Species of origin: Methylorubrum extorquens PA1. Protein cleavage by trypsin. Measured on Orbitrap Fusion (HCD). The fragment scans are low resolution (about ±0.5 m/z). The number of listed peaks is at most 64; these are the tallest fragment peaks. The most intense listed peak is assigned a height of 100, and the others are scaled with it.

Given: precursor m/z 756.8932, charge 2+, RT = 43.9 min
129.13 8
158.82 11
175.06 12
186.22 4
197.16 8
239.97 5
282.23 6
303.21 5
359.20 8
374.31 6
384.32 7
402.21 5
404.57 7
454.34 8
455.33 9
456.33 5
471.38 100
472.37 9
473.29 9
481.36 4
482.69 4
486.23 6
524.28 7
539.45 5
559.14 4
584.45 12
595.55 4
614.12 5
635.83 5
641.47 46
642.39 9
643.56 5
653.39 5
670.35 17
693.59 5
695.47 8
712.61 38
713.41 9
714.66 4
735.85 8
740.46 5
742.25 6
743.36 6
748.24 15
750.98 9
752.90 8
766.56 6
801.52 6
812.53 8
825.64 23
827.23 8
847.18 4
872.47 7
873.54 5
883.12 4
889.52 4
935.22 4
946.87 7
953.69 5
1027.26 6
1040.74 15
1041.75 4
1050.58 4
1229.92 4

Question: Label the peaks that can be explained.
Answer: 175.06 is y1; 303.21 is y2; 384.32 is b4-H2O; 402.21 is b4; 454.34 is y4-NH3; 455.33 is b5-H2O; 471.38 is y4; 472.37 is y4 isotope; 584.45 is y5; 641.47 is y6; 642.39 is y6 isotope; 670.35 is b7-H2O; 695.47 is y7-NH3; 712.61 is y7; 748.24 is precursor-H2O^2+; 801.52 is b8; 825.64 is y8; 872.47 is b9; 873.54 is b9 isotope; 953.69 is y9; 1040.74 is y10; 1041.75 is y10 isotope

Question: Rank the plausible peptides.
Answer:
#1 SAENASQLAGLPAQR (confidence 0.99)

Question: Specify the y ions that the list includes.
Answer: y1, y2, y4, y5, y6, y7, y8, y9 and y10.

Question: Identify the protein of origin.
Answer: Uncharacterized protein (TK0001_0667, A0A2N9AIT7), residues 190 to 204 (shared; other genes: 2).

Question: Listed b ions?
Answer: b4, b8 and b9.

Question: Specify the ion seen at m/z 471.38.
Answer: The ion y4 gives the peak at m/z 471.38; it corresponds to the last 4 residues (PAQR), charge 1+.